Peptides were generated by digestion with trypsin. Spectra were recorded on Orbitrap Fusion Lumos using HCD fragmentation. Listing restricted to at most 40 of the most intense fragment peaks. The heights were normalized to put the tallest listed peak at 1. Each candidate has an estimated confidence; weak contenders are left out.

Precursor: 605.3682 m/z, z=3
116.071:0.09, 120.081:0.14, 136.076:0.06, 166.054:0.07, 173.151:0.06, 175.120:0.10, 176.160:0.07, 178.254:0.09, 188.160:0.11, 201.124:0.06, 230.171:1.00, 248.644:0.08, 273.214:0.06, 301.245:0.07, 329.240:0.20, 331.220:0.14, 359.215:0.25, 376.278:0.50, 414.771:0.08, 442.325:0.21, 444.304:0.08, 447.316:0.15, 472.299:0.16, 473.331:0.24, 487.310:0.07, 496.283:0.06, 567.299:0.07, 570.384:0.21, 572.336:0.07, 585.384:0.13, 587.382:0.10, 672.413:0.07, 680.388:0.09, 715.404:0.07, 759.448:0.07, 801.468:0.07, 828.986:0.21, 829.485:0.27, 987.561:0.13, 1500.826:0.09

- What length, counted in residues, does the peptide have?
  The peptide has 12 residues.

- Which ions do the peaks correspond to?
  intact tag (230.171), a1 (331.220), b1 (359.215), y1 (376.278), a2 (444.304), b2 (472.299), y2 (473.331), y3 (570.384), b8(2+) (572.336), b3 (585.384), b4 (672.413), b5 (759.448), b7 (987.561)

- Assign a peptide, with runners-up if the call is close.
  [TMT6plex]-EILSSLDRTPPK[TMT6plex]
Chance of being right: 99%

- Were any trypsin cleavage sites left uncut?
  Missed sites: 1, after R8.

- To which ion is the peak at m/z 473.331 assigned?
  The peak at m/z 473.331 comes from y2, that is, the last 2 residues (PK), charge 1+.

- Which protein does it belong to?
  Small ribosomal subunit protein uS4 (rpsD, B8G1Z3), residues 160 to 171.